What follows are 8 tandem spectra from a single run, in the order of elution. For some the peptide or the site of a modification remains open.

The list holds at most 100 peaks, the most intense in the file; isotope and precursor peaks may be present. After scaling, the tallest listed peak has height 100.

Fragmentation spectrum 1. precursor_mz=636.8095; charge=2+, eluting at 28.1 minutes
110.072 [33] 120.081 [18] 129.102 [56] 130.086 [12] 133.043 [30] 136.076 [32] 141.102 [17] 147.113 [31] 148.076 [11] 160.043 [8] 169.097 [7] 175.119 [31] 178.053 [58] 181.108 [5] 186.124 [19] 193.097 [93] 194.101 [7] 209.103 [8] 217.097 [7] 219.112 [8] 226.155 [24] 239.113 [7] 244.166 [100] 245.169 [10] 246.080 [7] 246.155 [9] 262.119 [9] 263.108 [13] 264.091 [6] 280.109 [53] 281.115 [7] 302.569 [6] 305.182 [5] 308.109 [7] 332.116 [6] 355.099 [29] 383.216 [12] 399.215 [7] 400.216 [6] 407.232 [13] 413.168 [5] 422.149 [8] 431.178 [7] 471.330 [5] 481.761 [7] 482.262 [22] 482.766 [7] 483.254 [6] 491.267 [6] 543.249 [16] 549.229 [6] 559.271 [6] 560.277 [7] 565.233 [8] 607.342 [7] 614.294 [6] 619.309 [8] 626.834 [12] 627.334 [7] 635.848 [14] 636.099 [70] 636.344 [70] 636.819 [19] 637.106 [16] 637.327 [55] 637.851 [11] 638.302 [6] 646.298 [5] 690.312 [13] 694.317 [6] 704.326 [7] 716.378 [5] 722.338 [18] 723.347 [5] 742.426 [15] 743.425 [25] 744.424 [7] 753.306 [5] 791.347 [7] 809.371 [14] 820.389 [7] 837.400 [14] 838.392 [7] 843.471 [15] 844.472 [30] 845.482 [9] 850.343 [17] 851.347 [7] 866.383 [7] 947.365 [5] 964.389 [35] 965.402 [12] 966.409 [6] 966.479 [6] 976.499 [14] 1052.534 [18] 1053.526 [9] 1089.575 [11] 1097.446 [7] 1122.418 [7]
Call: [+57.0215]-YSKDDSLYPK
Probability correct: 85%
Other candidates: nothing close
Precursor error: +0.8 ppm; Residues the ladder does not order: none
Marked peaks: y1-18 129.102 | y1-17 130.086 | Imm-Y 136.076 | y1 147.113 | a1 193.097 | a1+i 194.101 | y2-18 226.155 | y2 244.166 | y2+i 245.169 | y3 407.232 | internal-DDSL 431.178 | y8^2 483.254 | y5 607.342 | b6 753.306 | y7-17 820.389 | y7 837.400 | a7 838.392 | b7 866.383 | y9 1052.534

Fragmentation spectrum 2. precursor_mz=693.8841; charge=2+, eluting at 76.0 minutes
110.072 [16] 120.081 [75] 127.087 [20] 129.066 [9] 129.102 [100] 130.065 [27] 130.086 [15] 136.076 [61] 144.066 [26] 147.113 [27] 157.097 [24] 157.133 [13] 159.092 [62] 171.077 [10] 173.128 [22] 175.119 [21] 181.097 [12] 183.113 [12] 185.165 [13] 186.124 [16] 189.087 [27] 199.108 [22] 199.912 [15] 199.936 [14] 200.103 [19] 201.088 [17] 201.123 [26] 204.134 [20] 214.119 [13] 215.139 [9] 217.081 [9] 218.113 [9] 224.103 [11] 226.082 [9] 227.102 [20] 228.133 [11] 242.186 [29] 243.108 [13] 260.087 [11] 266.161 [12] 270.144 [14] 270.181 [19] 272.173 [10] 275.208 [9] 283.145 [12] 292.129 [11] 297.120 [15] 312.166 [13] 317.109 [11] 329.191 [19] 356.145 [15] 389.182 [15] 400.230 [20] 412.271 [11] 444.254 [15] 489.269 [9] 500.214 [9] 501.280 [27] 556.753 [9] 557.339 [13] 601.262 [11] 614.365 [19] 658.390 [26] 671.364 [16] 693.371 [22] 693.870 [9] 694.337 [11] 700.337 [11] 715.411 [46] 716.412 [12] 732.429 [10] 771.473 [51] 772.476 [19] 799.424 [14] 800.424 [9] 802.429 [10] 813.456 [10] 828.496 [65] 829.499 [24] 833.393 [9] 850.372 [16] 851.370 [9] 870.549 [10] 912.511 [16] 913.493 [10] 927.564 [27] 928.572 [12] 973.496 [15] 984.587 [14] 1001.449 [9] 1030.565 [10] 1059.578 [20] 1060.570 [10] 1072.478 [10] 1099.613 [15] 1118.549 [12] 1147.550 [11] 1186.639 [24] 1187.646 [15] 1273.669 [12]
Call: not identified

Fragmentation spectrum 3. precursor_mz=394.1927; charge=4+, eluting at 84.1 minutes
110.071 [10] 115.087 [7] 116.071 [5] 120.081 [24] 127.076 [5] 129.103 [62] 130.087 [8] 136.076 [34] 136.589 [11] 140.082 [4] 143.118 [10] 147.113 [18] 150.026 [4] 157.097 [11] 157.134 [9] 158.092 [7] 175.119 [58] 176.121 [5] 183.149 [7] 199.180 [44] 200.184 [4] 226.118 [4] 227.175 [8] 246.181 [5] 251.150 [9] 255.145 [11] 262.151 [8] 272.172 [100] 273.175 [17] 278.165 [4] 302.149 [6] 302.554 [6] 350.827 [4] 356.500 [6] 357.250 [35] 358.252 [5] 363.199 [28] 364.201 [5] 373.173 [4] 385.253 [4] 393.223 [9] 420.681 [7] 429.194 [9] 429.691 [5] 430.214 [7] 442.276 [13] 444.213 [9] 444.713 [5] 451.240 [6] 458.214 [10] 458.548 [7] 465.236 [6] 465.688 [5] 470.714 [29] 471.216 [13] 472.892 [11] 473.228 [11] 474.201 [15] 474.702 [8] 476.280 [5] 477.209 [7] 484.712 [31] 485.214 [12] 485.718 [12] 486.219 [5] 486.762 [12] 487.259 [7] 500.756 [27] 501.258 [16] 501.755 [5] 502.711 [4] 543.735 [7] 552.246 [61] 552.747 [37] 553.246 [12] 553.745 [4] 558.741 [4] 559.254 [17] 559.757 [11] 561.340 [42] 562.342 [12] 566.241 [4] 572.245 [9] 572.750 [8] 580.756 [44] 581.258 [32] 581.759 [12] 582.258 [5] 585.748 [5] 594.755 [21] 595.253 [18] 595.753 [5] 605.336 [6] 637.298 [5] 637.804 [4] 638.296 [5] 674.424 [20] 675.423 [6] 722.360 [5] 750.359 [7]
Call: unassigned

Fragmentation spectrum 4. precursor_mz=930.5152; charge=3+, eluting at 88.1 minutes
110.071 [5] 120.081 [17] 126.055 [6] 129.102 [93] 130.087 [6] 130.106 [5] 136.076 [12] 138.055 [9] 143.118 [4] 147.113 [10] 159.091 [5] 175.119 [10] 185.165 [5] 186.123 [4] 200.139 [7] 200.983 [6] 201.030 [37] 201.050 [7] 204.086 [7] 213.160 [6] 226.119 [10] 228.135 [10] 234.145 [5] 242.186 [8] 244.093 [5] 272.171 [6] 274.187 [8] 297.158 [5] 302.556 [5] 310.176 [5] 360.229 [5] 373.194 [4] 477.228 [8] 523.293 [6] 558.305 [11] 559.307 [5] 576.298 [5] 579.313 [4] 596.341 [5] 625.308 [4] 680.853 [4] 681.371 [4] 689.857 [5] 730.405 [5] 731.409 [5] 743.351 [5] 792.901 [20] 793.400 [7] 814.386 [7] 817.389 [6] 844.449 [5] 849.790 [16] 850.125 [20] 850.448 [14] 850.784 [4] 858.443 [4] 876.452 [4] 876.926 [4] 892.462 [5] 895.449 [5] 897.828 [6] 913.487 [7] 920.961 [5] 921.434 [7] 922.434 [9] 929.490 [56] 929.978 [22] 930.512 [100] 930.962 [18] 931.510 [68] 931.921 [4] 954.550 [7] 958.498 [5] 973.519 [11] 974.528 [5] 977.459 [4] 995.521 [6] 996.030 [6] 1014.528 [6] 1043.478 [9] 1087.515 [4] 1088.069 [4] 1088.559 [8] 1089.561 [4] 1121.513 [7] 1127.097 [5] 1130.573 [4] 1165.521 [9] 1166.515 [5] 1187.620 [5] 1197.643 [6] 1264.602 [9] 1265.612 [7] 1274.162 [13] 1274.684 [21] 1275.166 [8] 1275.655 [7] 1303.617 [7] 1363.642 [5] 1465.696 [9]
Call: IKPGAFGKPSVLKYDVDGNLIVDQSK at M+1
Probability correct: 99%
Other candidates: nothing close
Residues the ladder does not order: I1-K2, P3-F6, G7-K8, P9-K13, Y14-D15, G18-I21, D23-Q24
Marked peaks: Imm-F 120.081 | y1-18 129.102 | y1-17 130.087 | y1-18+i 130.106 | Imm-Y 136.076 | y1 147.113 | y2 234.145 | b2 242.186 | y4 477.228 | y5 576.298 | b6-18 596.341 | y9 973.519 | y9+i 974.528 | y18^2 995.521 | y18^2+i 996.030 | y20^2 1088.069 | y10 1088.559 | y10+i 1089.561 | y11 1187.620 | y24^2 1274.162 | y13 1465.696

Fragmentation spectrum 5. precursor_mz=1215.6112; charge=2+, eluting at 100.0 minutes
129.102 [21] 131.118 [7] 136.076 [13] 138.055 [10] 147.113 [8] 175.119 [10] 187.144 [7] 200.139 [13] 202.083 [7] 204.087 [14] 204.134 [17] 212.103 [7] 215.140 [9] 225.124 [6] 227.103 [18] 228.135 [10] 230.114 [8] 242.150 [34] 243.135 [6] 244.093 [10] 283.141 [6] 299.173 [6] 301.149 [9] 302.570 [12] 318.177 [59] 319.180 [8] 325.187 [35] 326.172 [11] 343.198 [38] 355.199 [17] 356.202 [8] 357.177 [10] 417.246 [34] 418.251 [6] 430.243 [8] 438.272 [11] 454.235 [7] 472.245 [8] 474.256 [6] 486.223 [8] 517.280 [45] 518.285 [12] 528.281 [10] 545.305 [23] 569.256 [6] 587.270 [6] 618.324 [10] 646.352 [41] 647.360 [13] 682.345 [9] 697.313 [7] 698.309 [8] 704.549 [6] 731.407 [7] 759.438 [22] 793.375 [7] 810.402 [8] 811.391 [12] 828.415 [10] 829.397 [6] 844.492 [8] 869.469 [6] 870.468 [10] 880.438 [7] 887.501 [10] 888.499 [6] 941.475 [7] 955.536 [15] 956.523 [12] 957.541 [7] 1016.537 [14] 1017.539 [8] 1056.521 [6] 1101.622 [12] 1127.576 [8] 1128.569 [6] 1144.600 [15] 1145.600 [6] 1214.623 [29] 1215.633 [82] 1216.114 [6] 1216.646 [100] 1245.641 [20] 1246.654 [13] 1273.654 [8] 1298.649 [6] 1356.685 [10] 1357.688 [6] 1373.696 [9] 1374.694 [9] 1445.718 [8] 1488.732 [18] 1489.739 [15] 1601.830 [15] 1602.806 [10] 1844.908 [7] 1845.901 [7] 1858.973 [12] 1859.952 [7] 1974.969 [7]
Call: IQTIENELDQTQEQLTQVNGK at M+1
Probability correct: 99%
Other candidates: nothing close
Taxon: Tenebrio molitor; Residues the ladder does not order: I1-Q2, I4-E5, N6-E7
Marked peaks: y1-18 129.102 | y1 147.113 | internal-TI-28 187.144 | internal-QV-28 200.139 | y2 204.134 | internal-QT-18 212.103 | internal-TI 215.140 | b2-17 225.124 | internal-QV 228.135 | internal-QT 230.114 | b2 242.150 | internal-IE 243.135 | internal-EN 244.093 | y3-17 301.149 | y3 318.177 | y3+i 319.180 | b3-18 325.187 | b3-17 326.172 | b3 343.198 | internal-IEN 357.177 | y4 417.246 | y4+i 418.251 | b4-18 438.272 | internal-IENE 486.223 | y5-17 528.281 | y5 545.305 | y6 646.352 | y6+i 647.360 | b6-17 682.345 | y7 759.438 | b7-18 810.402 | b7-17 811.391 | b7 828.415 | y8-17 870.468 | y8 887.501 | y8+i 888.499 | y9 1016.537 | y9+i 1017.539 | b9 1056.521 | y10-17 1127.576 | y10 1144.600 | y10+i 1145.600 | y11 1245.641 | y11+i 1246.654 | y12-17 1356.685 | y12-17+i 1357.688 | y12 1373.696 | y12+i 1374.694 | y13 1488.732 | y13+i 1489.739 | y14 1601.830 | y16 1844.908 | y16+i 1845.901

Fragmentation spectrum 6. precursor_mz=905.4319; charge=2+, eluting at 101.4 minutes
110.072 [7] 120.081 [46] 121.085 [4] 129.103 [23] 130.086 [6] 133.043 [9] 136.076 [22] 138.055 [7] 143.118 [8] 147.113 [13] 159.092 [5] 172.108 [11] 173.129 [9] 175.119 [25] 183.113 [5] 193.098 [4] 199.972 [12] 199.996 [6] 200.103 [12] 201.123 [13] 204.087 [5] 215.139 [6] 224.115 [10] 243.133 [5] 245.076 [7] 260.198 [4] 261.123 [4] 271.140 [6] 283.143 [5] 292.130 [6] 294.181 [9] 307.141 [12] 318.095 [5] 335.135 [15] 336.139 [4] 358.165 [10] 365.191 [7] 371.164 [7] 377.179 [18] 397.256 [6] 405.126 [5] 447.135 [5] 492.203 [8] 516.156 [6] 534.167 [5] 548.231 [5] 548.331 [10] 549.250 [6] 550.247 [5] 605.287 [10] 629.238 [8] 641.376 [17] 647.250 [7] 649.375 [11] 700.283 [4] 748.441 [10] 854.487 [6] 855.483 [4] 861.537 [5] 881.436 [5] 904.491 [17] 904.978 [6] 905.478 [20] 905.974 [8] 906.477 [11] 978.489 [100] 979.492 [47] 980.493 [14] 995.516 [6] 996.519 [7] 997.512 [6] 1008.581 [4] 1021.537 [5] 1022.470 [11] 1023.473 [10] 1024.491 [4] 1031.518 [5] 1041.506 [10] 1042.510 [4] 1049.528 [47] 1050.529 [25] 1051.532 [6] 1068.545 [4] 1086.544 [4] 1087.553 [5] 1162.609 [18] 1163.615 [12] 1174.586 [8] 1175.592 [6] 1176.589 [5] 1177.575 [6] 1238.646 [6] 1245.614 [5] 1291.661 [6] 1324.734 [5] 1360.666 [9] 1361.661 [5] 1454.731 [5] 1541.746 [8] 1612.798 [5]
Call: LSSDDELAPYILDSDR at M+1
Probability correct: 99%
Other candidates: nothing close
Taxon: Tenebrio molitor; Residues the ladder does not order: L1-S2, S3-D5, Y10-I11, S14-D15
Marked peaks: Imm-Y 136.076 | a2 173.129 | y1 175.119 | b2-18 183.113 | b2 201.123 | internal-SDD 318.095 | y3 377.179 | internal-SSDD 405.126 | internal-SDDE 447.135 | y4 492.203 | y5 605.287 | b6-18 629.238 | b6 647.250 | y7 881.436 | y8 978.489 | y8+i 979.492 | y8+2i 980.493 | y9-18 1031.518 | y9 1049.528 | y9+i 1050.529 | y9+2i 1051.532 | y10 1162.609 | y10+i 1163.615 | y11 1291.661

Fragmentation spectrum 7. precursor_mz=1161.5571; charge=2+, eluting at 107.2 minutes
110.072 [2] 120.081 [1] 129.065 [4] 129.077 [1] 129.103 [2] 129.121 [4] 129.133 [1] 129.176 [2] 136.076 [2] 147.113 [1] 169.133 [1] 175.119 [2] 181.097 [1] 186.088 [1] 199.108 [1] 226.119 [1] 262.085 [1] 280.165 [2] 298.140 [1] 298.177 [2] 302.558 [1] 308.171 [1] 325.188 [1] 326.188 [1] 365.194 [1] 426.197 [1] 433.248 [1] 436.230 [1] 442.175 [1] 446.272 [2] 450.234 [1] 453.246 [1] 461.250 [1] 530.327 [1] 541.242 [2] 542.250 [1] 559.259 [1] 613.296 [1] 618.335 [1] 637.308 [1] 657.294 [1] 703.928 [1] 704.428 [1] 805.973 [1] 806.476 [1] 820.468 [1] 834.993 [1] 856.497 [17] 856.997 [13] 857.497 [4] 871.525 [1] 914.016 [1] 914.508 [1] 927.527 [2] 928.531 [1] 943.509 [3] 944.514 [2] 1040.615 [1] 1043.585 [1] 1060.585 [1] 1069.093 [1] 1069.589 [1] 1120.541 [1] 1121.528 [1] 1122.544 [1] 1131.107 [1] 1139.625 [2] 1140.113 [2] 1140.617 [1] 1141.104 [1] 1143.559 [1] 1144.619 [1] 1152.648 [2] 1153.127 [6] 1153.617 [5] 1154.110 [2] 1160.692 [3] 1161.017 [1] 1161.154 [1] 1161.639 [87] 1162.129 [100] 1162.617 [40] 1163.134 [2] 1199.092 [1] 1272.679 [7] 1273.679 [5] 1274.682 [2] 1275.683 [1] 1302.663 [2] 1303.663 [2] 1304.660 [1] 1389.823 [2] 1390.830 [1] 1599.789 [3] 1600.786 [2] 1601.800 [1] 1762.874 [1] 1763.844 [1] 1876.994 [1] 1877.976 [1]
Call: C[+57.0215]TPTVYPAEPFDPVEDAATLK at M+1
Probability correct: 90%
Other candidates: nothing close
Taxon: Tenebrio molitor; Residues the ladder does not order: C1-T2, P3-V5, P7-E9, P10-D12, P13-E15, D16-L20
Marked peaks: Imm-F 120.081 | y1-18 129.103 | Imm-Y 136.076 | y1 147.113 | b2 262.085 | b4-18 442.175 | b5-18 541.242 | b5-18+i 542.250 | b5 559.259 | y6 618.335 | y9 943.509 | y9+i 944.514 | y12 1302.663 | y12+i 1303.663 | y12+2i 1304.660 | y15 1599.789 | y15+i 1600.786 | y15+2i 1601.800 | y16 1762.874

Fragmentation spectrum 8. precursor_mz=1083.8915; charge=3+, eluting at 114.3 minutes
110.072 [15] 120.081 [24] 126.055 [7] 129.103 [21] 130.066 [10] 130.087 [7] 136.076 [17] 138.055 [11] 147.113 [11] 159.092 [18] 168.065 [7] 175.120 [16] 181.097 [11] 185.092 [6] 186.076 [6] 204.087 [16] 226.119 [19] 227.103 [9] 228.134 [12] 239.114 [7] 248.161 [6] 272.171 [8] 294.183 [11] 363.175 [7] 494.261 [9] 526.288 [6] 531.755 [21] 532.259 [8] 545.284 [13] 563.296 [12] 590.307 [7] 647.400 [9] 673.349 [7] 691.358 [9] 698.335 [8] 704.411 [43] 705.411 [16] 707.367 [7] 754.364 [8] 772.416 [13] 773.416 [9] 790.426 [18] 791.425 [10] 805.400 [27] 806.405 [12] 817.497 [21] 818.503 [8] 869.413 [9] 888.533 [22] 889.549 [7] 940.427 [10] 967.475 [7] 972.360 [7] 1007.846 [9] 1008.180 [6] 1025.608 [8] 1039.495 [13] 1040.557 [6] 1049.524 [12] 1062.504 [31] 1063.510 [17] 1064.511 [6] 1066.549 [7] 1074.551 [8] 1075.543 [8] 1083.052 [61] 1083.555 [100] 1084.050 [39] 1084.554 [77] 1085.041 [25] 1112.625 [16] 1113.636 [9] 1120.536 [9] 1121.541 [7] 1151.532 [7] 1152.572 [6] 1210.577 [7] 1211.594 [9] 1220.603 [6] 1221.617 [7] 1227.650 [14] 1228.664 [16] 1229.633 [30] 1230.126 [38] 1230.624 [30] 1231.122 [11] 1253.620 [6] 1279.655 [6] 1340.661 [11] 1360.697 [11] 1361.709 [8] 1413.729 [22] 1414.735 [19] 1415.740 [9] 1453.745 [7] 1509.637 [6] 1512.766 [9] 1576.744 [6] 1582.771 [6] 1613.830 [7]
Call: INPQHTVPTLVDGDFTVWDSHAIGPYLVR at M+2
Probability correct: 99%
Other candidates: nothing close
Residues the ladder does not order: I1-N2, P3-H5, P8-F15, T16-V17, P25-V28
Marked peaks: Imm-H 110.072 | Imm-F 120.081 | Imm-Y 136.076 | Imm-W 159.092 | y1 175.120 | b2 228.134 | internal-PTLVD 526.288 | internal-PQHTV 563.296 | b5 590.307 | y5 647.400 | b6-18 673.349 | b6 691.358 | y6 704.411 | y6+i 705.411 | y12^2 707.367 | b7-18 772.416 | b7-18+i 773.416 | b7 790.426 | b7+i 791.425 | y7 817.497 | y7+i 818.503 | y8 888.533 | y9 1025.608 | y10 1112.625 | y10+i 1113.636 | y22-18^2 1220.603 | y11 1227.650 | y11+i 1228.664 | y22^2 1229.633 | y22^2+i 1230.126 | y22^2+2i 1230.624 | y22^2+3i 1231.122 | b25-18^2 1340.661 | y12 1413.729 | y12+i 1414.735 | y12+2i 1415.740 | y26-17^2 1453.745 | y14 1613.830

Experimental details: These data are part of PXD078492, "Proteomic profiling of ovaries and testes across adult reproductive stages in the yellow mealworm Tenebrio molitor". Sample origin: Tenebrio molitor. Sample conditions: material: ovary; time: 1 days post-eclosion. Protein digestion was performed with trypsin. Spectra from Q Exactive HF, fragmentation method HCD.